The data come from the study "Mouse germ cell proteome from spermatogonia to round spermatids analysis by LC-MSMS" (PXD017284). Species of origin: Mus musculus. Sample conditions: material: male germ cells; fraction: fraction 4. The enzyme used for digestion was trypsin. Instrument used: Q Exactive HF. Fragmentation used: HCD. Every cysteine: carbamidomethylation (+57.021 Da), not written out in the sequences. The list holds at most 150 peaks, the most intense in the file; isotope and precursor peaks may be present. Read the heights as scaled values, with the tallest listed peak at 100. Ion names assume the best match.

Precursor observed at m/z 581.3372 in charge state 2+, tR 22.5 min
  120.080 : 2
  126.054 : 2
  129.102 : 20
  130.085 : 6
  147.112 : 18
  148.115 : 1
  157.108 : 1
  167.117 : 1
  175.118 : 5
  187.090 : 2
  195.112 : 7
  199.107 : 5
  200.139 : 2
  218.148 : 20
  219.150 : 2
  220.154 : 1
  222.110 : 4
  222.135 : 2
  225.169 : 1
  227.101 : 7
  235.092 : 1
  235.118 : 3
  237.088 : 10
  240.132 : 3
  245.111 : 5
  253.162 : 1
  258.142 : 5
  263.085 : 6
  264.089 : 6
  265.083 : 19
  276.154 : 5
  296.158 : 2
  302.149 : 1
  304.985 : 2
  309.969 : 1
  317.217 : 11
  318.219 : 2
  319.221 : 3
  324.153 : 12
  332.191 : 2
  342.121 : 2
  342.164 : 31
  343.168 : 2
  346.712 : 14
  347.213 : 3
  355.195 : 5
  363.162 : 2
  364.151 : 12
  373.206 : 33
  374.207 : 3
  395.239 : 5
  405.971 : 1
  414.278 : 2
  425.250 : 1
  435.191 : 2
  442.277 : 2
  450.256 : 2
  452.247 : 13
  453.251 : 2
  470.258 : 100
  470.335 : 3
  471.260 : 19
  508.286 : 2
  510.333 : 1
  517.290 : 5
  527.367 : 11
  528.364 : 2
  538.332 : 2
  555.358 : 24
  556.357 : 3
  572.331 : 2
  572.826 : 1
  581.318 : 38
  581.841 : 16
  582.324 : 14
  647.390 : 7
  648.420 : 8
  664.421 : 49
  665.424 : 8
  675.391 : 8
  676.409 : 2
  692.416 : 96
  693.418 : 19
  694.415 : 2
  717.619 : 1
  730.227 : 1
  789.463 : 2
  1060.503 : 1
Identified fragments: 147.11 -> y1; 276.15 -> y2; 373.21 -> y3; 470.26 -> y4; 442.28 -> b4; 555.36 -> b5; 692.42 -> b6; 346.71 -> b6^2; 789.46 -> b7; 395.24 -> b7^2; 508.29 -> b9^2; 129.10 -> y1-H2O; 130.09 -> y1-NH3; 258.14 -> y2-H2O; 355.20 -> y3-H2O; 452.25 -> y4-H2O; 253.16 -> b2-NH3; 425.25 -> b4-NH3; 538.33 -> b5-NH3; 675.39 -> b6-NH3; 414.28 -> a4; 527.37 -> a5; 664.42 -> a6; 572.33 -> p-H2O^2; 572.83 -> p-NH3^2; 167.12 -> int PP-CO; 195.11 -> int PP; 199.11 -> int PE-CO; 227.10 -> int PE; 235.12 -> int HP; 324.15 -> int PPE; 148.12 -> y1 isotope; 347.21 -> b6^2 isotope; 374.21 -> y3 isotope; 453.25 -> y4-H2O isotope; 471.26 -> y4 isotope; 556.36 -> b5 isotope; 665.42 -> a6 isotope; 693.42 -> b6 isotope; 694.42 -> b6 2nd isotope
Proposed peptide: RLTALHPPEK - 0.99
Modified residues: none; Mass error: -5.8 ppm; Explained intensity: 66%; Bonds covered: 6 of 9; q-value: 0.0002; Organism: Mus musculus; Measured neutral mass: 1160.660 Da; Residues the ladder does not order: R1-A4